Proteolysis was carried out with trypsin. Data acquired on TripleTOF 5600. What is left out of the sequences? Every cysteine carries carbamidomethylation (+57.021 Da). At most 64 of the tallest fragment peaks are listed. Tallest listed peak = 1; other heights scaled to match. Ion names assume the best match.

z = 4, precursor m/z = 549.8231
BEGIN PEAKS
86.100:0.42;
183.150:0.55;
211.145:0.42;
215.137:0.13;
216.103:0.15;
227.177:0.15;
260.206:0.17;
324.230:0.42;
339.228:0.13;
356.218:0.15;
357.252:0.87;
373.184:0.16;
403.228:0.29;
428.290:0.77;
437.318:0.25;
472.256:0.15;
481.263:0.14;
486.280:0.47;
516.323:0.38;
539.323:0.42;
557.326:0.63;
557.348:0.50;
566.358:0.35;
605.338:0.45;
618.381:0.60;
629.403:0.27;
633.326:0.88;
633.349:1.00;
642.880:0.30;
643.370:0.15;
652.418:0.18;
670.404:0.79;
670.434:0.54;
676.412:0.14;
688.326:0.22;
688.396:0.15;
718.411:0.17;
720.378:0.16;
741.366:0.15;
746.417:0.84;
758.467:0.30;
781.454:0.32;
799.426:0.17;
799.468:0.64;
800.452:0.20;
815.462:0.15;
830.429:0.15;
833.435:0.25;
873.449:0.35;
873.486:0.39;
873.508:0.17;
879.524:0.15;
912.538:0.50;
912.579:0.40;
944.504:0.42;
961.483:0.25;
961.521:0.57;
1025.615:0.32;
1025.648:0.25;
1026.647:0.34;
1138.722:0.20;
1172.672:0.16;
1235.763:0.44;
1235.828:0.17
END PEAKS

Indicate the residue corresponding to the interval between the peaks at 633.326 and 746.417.
A difference of 113.091 is observed; it matches leucine or isoleucine (L/I), residue mass 113.084.

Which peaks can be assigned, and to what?
357.252: y3; 428.290: y4; 557.326: y5; 670.404: y6; 799.468: y7; 912.538: y8; 1025.615: y9; 1138.722: y10; 1235.763: y11; 618.381: y11++; 373.184: b3; 633.326: b5; 746.417: b6; 833.435: b7; 961.521: b8; 481.263: b8++; 642.880: b11++; 539.323: y5-H2O; 781.454: y7-H2O; 472.256: b8-H2O++; 605.338: a5; 183.150: internal-PI-CO; 211.145: internal-PI; 227.177: internal-IL; 324.230: internal-PIL; 356.218: internal-LLE; 566.358: internal-PILLE

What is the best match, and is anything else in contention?
SREIFLSQPILLELEAPLK 0.99